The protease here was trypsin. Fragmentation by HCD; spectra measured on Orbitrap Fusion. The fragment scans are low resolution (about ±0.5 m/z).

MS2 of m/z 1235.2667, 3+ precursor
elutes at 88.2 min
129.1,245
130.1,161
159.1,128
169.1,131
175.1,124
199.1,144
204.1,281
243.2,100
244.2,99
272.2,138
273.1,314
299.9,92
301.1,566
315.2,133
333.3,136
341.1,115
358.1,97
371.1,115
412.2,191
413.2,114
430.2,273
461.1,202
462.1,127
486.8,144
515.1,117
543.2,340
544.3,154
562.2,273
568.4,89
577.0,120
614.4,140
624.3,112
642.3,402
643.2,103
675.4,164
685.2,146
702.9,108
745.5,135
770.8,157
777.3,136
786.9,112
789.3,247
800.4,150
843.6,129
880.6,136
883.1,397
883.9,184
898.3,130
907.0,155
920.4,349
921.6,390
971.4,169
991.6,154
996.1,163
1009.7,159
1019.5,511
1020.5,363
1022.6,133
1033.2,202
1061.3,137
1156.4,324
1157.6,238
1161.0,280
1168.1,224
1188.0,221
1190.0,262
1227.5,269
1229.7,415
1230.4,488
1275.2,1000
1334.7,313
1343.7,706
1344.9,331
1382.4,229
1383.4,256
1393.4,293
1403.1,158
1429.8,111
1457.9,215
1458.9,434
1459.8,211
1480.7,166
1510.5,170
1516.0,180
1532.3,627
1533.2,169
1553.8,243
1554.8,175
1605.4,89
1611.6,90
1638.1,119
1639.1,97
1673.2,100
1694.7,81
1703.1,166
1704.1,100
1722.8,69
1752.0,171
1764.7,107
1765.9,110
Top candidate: HYEIVFMVHPDQSEQVPGMIERYTAAITGAEGK
Chance of being right: 99%
PTMs: none; Molecular formula: C164H251N43O51S2; Monoisotopic mass: 3702.7811 Da; Precursor error: -0.8 ppm; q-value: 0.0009; Neutral mass: 3702.778 Da; Residues whose order the peaks leave open: H1-Y2, H9-S13, E14-V16, P17-A26, G29-A30, G32-K33
Fragment annotation: 204.1: y2+, 333.3: y3+, 461.1: y5+, 562.2: y6+, 675.4: y7+, 1764.7: y17+, 883.1: y17++, 1061.3: y20++, 1638.1: y30++, 301.1: b2+, 430.2: b3+, 543.2: b4+, 272.2: b4++, 642.3: b5+, 789.3: b6+, 920.4: b7+, 1019.5: b8+, 315.2: y3-H2O+, 800.4: y9-NH3+, 412.2: b3-H2O+, 624.3: b5-H2O+, 1694.7: b14-H2O+, 273.1: a2+, 544.3: b4+ 13C, 643.2: b5+ 13C, 1020.5: b8+ 13C, 1765.9: y17+ 13C